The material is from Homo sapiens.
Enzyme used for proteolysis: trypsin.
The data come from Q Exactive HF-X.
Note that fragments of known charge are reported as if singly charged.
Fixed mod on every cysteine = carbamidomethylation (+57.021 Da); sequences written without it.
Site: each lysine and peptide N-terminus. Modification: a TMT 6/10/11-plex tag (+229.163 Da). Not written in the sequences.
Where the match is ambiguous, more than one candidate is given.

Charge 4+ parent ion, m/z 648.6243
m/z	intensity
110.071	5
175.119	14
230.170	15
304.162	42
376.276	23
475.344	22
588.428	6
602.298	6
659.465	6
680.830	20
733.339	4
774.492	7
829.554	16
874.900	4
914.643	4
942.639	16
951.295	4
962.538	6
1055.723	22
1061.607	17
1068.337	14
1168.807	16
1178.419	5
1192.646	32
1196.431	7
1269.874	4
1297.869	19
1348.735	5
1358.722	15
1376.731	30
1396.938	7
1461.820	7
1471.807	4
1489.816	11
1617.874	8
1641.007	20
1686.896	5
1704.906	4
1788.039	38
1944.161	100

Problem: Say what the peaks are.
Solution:
y1	376.28
y2	475.34
y3	588.43
y4	659.47
y5	774.49
b4	962.54
b5	1061.61
b6	1192.65
b8	1376.73
b9	1489.82
b10	1617.87
b11	1704.91
b8-H2O	1358.72
b9-H2O	1471.81
b11-H2O	1686.90
a8	1348.74
a9	1461.82
cleaved tag	230.17

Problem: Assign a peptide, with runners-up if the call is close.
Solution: MN(deam)KEVMPSIQSLDALVK
Conf.: good, 95%

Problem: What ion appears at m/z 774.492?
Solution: m/z 774.492 corresponds to y5, i.e. the last 5 residues (DALVK), charge 1+.

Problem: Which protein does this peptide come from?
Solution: Gastrokine-1 (GKN1, Q9NS71), residues 86 to 102.

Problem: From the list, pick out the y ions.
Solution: y1, y2, y3, y4 and y5.